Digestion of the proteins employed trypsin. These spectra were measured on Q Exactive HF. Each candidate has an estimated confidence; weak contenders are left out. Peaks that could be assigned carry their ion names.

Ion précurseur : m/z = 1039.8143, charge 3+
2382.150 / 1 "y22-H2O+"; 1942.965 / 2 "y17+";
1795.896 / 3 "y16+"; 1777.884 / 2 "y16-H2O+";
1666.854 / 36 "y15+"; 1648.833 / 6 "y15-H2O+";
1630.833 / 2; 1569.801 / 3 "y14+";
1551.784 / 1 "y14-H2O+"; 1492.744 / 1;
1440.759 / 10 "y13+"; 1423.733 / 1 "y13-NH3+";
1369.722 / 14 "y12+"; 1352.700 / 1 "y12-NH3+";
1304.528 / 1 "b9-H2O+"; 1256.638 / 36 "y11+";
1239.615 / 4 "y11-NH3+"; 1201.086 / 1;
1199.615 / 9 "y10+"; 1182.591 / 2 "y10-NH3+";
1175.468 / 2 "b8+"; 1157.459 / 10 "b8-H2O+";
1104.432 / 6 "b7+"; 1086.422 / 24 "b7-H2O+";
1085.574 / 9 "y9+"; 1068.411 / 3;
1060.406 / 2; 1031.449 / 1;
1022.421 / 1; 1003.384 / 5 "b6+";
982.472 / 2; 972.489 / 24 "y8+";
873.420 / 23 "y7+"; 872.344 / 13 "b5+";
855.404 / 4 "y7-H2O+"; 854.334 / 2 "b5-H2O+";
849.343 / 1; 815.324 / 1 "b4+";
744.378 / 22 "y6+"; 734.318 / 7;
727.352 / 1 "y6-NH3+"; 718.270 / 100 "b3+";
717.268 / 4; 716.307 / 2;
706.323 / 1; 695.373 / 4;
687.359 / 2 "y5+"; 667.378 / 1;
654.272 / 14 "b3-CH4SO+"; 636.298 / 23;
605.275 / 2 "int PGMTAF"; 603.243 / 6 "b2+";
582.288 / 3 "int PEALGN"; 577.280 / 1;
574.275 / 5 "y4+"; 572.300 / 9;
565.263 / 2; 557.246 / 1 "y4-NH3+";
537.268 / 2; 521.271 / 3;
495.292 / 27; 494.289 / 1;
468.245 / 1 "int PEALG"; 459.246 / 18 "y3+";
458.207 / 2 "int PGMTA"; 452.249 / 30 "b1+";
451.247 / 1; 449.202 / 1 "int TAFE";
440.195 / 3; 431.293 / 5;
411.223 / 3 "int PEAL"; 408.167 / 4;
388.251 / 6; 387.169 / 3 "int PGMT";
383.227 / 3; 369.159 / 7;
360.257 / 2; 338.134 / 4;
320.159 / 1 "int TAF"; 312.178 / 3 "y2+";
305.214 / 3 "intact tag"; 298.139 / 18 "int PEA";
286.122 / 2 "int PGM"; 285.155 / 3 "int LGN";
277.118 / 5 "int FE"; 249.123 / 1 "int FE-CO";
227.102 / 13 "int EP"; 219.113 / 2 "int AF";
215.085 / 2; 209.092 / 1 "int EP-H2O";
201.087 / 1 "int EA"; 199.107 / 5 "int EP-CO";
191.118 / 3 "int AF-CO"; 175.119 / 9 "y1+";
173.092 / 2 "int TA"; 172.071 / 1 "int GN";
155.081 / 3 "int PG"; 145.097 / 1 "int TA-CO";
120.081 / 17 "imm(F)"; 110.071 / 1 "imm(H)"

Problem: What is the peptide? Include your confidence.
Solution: (tmtpro)-M(ox)C(triox)DPGMTAFEPEALGNLVEGLDFHR
Conf.: good, 90%

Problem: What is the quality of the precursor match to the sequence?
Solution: The error is -0.1 ppm, given a calculated m/z of 1039.8144.

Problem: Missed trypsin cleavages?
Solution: None were missed.

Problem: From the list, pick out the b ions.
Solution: b1, b2, b3, b4, b5, b6, b7 and b8.

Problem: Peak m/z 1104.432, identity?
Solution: At m/z 1104.432: b7+, corresponding to the first 7 residues (MCDPGMT), charge 1+.